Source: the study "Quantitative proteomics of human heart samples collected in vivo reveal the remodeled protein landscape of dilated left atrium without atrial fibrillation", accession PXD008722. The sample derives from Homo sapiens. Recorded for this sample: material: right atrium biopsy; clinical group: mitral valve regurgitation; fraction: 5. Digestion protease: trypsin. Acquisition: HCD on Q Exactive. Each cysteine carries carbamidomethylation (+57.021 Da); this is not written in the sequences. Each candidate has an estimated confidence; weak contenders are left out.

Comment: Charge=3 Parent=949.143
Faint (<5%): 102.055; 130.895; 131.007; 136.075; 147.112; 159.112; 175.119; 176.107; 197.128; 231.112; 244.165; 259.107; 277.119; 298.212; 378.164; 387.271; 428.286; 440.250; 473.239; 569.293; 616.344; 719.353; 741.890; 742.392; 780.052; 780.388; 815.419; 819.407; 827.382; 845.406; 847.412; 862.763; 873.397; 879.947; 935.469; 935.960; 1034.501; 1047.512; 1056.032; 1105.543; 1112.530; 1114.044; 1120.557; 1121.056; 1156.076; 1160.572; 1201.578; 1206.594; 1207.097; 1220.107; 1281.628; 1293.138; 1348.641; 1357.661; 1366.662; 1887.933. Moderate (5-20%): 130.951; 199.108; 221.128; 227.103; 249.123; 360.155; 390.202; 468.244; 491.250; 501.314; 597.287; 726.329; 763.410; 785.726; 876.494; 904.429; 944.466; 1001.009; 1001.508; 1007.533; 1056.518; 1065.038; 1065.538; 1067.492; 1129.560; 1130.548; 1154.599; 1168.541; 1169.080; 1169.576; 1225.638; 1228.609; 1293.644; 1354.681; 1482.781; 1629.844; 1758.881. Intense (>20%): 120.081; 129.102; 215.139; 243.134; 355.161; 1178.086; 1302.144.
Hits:
1. IEFTPEQIEEFKEAFMLFDRTPK (confidence 0.99)
Mods: none
Elemental formula: C132H197N29O39S
Theoretical neutral mass: 2844.4044 Da
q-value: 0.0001
Protein match: Myosin light chain 3 (MYL3, P08590)
Species: Homo sapiens
Observed mass: 2844.407 Da
Identified fragments:
147.112 → y1 +K
244.165 → y2 +P
501.314 → y4 +RT
616.344 → y5 +D
763.410 → y6 +F
876.494 → y7 +L
1007.533 → y8 +M
1154.599 → y9 +F
1225.638 → y10 +A
1354.681 → y11 +E
1482.781 → y12 +K
741.890 → y12^2
1629.844 → y13 +F
815.419 → y13^2
1758.881 → y14 +E
879.947 → y14^2
1887.933 → y15 +E
944.466 → y15^2
1001.009 → y16^2 +I
1065.038 → y17^2 +Q
1129.560 → y18^2 +E
1178.086 → y19^2 +P
1228.609 → y20^2 +T
819.407 → y20^3
1302.144 → y21^2 +F
1366.662 → y22^2 +E
243.134 → b2 +IE
390.202 → b3 +F
491.250 → b4 +T
845.406 → b7 +PEQ
129.102 → y1-18
569.293 → y9-17^2
935.469 → y15-18^2
935.960 → y15-17^2
1056.032 → y17-18^2
1056.518 → y17-17^2
1120.557 → y18-18^2
1121.056 → y18-17^2
1169.080 → y19-18^2
1169.576 → y19-17^2
1220.107 → y20-17^2
1357.661 → y22-18^2
473.239 → b4-18
215.139 → a2
199.108 → TP internal
221.128 → FT-28 internal
227.103 → PE internal
231.112 → FT-18 internal
249.123 → FT internal
259.107 → EF-18 internal
277.119 → EF internal
355.161 → PEQ internal
360.155 → EFT-18 internal
378.164 → EFT internal
468.244 → PEQI internal
597.287 → PEQIE internal
726.329 → PEQIEE internal
102.055 → imm(E)
120.081 → imm(F)
742.392 → y12^2 13C
1001.508 → y16^2 13C
1065.538 → y17^2 13C